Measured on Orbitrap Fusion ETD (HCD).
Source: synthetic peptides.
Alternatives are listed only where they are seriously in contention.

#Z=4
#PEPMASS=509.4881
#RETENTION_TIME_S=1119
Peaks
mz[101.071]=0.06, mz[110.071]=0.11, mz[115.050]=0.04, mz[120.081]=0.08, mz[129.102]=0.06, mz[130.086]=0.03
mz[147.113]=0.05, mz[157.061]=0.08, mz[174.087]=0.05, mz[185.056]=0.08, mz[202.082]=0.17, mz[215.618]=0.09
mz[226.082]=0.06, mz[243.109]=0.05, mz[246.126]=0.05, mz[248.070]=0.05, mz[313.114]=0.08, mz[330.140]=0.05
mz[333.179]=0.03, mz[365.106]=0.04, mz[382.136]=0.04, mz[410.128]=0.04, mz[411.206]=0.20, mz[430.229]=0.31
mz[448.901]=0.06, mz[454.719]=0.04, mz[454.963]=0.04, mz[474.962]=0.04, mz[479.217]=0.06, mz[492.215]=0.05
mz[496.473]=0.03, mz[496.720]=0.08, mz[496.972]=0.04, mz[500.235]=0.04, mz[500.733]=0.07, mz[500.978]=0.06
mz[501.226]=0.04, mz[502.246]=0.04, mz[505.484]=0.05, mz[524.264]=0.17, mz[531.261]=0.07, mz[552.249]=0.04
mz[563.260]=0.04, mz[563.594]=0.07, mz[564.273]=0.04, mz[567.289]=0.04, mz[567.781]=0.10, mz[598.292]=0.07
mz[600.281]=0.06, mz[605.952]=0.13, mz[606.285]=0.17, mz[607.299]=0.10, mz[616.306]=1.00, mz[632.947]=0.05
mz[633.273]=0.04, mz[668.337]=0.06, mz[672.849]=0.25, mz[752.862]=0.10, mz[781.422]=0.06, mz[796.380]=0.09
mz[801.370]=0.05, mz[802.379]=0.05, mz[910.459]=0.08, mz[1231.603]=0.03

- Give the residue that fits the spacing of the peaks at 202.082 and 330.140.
  Observed 128.058, residue mass 128.059, matched to glutamine (Q).

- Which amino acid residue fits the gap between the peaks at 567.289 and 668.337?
  A residue mass of 101.048, that of threonine (T), matches the observed gap of 101.048.

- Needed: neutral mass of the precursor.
  In daltons, 2033.923, from (m/z − 1.00728) × 4.

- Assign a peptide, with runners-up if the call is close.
  SNQNSC(cam)LPSHELTHPGEK
Reliability: almost certain, 99%

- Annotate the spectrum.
  - immonium Q, 101.071
- immonium H, 110.071
- y1-H2O, 129.102
- y1-NH3, 130.086
- y1, 147.113
- a2, 174.087
- b2-NH3, 185.056
- b2, 202.082
- y4^2+, 215.618
- internal NQ, 243.109
- internal SC(cam), 248.070
- b3-NH3, 313.114
- b3, 330.140
- y3, 333.179
- y11^3+, 411.206
- y4, 430.229
- y12^3+, 448.901
- y13^3+, 502.246
- y9^2+, 524.264
- y14^3+, 531.261
- internal PSHEL, 564.273
- y5, 567.289
- y10^2+, 567.781
- y11-H2O^2+, 607.299
- y11^2+, 616.306
- y6, 668.337
- y12^2+, 672.849
- y13^2+, 752.862
- y7, 781.422
- y14^2+, 796.380
- y8, 910.459
- y11, 1231.603